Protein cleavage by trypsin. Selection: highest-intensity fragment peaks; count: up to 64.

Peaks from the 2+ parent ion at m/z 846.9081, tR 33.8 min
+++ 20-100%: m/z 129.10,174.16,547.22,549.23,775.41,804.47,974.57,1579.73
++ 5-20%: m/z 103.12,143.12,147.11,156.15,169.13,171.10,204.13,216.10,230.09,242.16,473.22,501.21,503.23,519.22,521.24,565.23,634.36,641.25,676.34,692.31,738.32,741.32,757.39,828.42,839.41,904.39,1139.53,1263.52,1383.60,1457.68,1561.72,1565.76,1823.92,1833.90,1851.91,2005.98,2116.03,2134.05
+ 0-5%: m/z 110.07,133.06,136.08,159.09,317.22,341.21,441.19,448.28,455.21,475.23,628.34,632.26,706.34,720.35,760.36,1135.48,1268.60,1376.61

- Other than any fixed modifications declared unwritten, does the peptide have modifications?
  Nope.

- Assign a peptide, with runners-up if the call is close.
  1. IPVDEYHYCQQLGK | confident

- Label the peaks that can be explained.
  204.13: y(2)
317.22: y(3)
676.34: y(6)
839.41: y(7)
1139.53: y(9)
1268.60: y(10)
1383.60: y(11)
692.31: y(11) 2+
1579.73: y(13)
1376.61: b(11)
1561.72: y(13)-H2O
110.07: Imm-H
136.08: Imm-Y